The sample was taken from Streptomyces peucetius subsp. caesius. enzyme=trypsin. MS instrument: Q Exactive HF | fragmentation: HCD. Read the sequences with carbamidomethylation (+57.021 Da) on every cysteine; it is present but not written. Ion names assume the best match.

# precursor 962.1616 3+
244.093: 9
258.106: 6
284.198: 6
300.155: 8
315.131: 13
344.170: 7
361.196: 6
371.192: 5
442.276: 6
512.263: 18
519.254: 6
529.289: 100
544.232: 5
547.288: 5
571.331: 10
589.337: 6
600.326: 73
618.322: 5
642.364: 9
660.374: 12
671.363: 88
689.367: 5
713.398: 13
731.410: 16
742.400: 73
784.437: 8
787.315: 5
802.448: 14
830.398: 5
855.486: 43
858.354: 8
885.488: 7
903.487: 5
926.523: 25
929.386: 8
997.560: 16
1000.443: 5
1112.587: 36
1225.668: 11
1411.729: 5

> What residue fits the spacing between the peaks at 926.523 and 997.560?
The peaks are 71.037 apart, matching alanine (A) with residue mass 71.037.

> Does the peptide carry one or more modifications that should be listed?
Negative.

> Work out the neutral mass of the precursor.
Computed: 2883.463 Da. Method: (m/z − 1.00728) × 3.

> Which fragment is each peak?
m/z 361.196: y2
m/z 529.289: y4
m/z 600.326: y5
m/z 671.363: y6
m/z 742.400: y7
m/z 855.486: y8
m/z 926.523: y9
m/z 997.560: y10
m/z 1112.587: y11
m/z 1225.668: y12
m/z 1411.729: y14
m/z 284.198: b3
m/z 589.337: b6
m/z 660.374: b7
m/z 731.410: b8
m/z 802.448: b9
m/z 903.487: b10
m/z 344.170: y2-NH3
m/z 512.263: y4-NH3
m/z 571.331: b6-H2O
m/z 642.364: b7-H2O
m/z 713.398: b8-H2O
m/z 784.437: b9-H2O
m/z 885.488: b10-H2O
m/z 244.093: internal QD
m/z 258.106: internal DAA
m/z 300.155: internal DAI
m/z 315.131: internal QDA
m/z 371.192: internal AIDA

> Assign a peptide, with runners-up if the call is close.
AVIGTFAAATQQDAQDAIDAALAAAPAWR 99%

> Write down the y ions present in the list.
y2, y4, y5, y6, y7, y8, y9, y10, y11, y12 and y14.

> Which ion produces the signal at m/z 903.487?
The signal at m/z 903.487 is annotated b10: the first 10 residues (AVIGTFAAAT), charge 1+.

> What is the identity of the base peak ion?
The signal at m/z 529.289 corresponds to y4, namely the last 4 residues (PAWR), charge 1+.